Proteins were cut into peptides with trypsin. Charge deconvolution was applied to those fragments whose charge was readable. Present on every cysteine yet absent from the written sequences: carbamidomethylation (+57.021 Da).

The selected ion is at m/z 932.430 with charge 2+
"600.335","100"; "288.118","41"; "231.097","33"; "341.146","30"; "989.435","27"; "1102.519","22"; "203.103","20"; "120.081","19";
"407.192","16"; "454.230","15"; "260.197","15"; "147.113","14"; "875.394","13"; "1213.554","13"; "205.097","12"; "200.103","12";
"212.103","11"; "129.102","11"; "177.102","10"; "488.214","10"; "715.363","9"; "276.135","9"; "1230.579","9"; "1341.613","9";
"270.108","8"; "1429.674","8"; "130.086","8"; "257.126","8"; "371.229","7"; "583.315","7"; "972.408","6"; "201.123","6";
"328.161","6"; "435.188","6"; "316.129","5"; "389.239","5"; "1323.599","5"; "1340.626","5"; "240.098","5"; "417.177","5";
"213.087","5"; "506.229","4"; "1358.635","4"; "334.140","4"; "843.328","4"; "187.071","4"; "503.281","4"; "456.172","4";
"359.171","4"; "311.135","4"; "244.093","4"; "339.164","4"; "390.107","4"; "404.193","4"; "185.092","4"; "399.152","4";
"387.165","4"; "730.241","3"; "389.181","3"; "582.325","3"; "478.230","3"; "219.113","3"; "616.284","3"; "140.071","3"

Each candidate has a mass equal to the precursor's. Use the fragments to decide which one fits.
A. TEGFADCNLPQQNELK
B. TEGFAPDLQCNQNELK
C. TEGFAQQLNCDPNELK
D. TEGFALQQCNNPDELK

Answer: C
Matched b and y ion counts: 10 for A, 10 for B, 16 for C and 11 for D.

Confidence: 0.99
Assigned peaks:
m/z 120.08: immonium F
m/z 129.10: y1-H2O
m/z 130.09: y1-NH3
m/z 147.11: y1
m/z 177.10: int(GF-CO)
m/z 187.07: int(EG)
m/z 200.10: int(AQ)
m/z 203.10: a2
m/z 205.10: int(GF)
m/z 212.10: int(PN)
m/z 213.09: b2-H2O
m/z 219.11: int(FA)
m/z 231.10: b2
m/z 244.09: int(NE)
m/z 257.13: int(QQ)
m/z 260.20: y2
m/z 270.11: b3-H2O
m/z 276.14: int(GFA)
m/z 288.12: b3
m/z 316.13: int(EGF-H2O)
m/z 328.16: int(AQQ)
m/z 334.14: int(EGF)
m/z 341.15: int(PNE)
m/z 371.23: y3-H2O
m/z 389.24: y3
m/z 390.11: int(NCD)
m/z 404.19: int(GFAQ)
m/z 407.19: a4
m/z 417.18: b4-H2O
m/z 435.19: b4
m/z 454.23: int(PNEL)
m/z 456.17: int(DPNE)
m/z 478.23: a5
m/z 488.21: b5-H2O
m/z 503.28: y4
m/z 506.23: b5
m/z 582.33: y5-H2O
m/z 600.34: y5
m/z 715.36: y6
m/z 875.39: y7
m/z 972.41: y8-NH3
m/z 989.44: y8
m/z 1102.52: y9
m/z 1213.55: y10-NH3
m/z 1230.58: y10
m/z 1340.63: y11-H2O
m/z 1341.61: y11-NH3
m/z 1358.64: y11
m/z 1429.67: y12